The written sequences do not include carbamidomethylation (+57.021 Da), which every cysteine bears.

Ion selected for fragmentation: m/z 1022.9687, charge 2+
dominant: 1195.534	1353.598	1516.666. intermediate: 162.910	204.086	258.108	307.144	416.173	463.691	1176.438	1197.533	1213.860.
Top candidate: ASEQIYGTPSSSPYECLR, tentative
Precursor neutral mass: 2043.923 Da
Ion assignments:
y10	1195.534
y12	1353.598
y13	1516.666
b4	416.173
EQ internal	258.108

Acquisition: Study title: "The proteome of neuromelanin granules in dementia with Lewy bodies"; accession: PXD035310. The material is from Homo sapiens. Protease for the digest: trypsin. Mass spectrometer: Orbitrap Fusion Lumos. Fragmentation method: HCD.